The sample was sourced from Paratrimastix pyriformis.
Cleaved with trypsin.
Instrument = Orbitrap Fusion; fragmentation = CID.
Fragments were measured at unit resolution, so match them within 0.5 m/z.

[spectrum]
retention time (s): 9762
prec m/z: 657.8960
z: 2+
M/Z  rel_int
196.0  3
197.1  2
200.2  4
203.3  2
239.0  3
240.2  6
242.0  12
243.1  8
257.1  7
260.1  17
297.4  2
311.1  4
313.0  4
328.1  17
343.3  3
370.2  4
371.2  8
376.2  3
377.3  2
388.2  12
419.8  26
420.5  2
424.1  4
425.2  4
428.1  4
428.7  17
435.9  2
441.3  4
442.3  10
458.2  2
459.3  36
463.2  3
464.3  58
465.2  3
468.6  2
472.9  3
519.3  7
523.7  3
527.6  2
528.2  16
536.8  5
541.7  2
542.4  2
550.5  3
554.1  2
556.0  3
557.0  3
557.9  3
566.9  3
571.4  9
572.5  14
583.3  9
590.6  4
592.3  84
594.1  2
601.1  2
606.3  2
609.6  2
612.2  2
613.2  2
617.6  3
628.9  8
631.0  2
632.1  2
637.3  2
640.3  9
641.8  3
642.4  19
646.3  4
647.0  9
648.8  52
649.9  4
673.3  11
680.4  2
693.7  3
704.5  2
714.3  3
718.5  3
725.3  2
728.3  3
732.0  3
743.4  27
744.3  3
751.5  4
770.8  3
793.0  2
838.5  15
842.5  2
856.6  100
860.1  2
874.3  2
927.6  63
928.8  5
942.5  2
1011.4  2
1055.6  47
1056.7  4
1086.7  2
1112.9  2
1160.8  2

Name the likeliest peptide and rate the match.
1. [+229.1629]-IDIATIAQQL (confidence 0.99)

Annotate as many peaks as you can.
y2 at 260.1; b1 at 343.3; y3-H2O at 370.2; y3-NH3 at 371.2; y3 at 388.2; y4-NH3 at 442.3; y4 at 459.3; b3 at 571.4; y5 at 572.5; b4 at 642.4; precursor-H2O++ at 648.8; y6 at 673.3; b5 at 743.4; b5 M+1 at 744.3; b6-H2O at 838.5; b6 at 856.6; b7 at 927.6; b8 at 1055.6; b8 M+1 at 1056.7

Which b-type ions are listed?
b1, b3, b4, b5, b6, b7 and b8.

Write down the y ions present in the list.
y2, y3, y4, y5 and y6.

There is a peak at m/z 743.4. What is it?
You are looking at b5 at m/z 743.4, which corresponds to the first 5 residues (IDIAT), charge 1+.

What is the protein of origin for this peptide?
Eukaryotic translation initiation factor 3 subunit E (PAPYR_4895, A0ABQ8UM88), residues 382 to 391.